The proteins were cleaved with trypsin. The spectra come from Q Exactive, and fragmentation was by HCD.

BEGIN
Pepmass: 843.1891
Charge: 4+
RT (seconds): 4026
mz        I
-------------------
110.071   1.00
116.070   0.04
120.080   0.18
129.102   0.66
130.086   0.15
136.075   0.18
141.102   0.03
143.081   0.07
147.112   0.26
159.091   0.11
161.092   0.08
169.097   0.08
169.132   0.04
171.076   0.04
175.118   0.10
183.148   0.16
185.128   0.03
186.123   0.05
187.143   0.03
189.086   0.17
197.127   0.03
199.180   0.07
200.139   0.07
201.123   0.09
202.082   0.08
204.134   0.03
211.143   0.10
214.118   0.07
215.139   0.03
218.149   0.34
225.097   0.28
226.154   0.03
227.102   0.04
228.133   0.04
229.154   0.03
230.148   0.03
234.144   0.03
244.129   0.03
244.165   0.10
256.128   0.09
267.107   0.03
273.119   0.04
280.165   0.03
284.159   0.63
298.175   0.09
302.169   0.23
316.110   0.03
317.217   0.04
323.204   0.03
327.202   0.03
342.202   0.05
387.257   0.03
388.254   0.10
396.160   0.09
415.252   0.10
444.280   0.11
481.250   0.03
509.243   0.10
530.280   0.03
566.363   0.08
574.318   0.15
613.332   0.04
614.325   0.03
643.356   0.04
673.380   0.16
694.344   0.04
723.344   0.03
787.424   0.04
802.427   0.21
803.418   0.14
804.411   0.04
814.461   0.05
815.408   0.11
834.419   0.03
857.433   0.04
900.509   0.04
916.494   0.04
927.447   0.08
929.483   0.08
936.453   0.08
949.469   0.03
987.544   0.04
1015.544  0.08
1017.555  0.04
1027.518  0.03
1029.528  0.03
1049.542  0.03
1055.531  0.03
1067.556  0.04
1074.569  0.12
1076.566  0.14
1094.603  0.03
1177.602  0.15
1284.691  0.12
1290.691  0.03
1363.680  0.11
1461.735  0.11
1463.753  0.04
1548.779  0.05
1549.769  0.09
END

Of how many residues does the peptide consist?
The peptide is 32 residues long.

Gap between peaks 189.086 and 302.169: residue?
The peaks are 113.083 apart, matching leucine or isoleucine (L/I) with residue mass 113.084.

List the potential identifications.
STLIDKYDLSNLHEIASGGAPLSK(+57.02)EVGEAVAK [0.90]

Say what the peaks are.
imm(H) at 110.071 | y1-H2O at 129.102 | y1-NH3 at 130.086 | imm(Y) at 136.075 | internal AP-CO at 141.102 | y1 at 147.112 | a2 at 161.092 | internal AP at 169.097 | b2-H2O at 171.076 | internal PL-CO at 183.148 | internal IA at 185.128 | internal TL-CO at 187.143 | b2 at 189.086 | internal TL-H2O at 197.127 | y2-H2O at 200.139 | y2-NH3 at 201.123 | internal SN at 202.082 | internal PL at 211.143 | internal TL at 215.139 | y2 at 218.149 | internal NL at 228.133 | internal DK at 244.129 | internal HE at 267.107 | internal ASGG at 273.119 | internal PLS-H2O at 280.165 | b3-H2O at 284.159 | internal PLS at 298.175 | b3 at 302.169 | y3 at 317.217 | internal LID at 342.202 | a4 at 387.257 | y4 at 388.254 | b4 at 415.252 | b5 at 530.280 | y6 at 574.318 | y7 at 673.380 | y8 at 802.427 | b7-H2O at 803.418 | b7-NH3 at 804.411 | b14^2+ at 815.408 | b8 at 936.453 | y9 at 987.544 | b9 at 1049.542 | y10 at 1074.569

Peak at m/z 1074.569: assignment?
The peak at m/z 1074.569 is y10: the last 10 residues (SKEVGEAVAK), charge 1+.

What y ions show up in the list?
y1, y2, y3, y4, y6, y7, y8, y9 and y10.

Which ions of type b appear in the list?
b2, b3, b4, b5, b8, b9 and b14.

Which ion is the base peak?
The peak at m/z 110.071 belongs to imm(H), i.e. the immonium ion of histidine.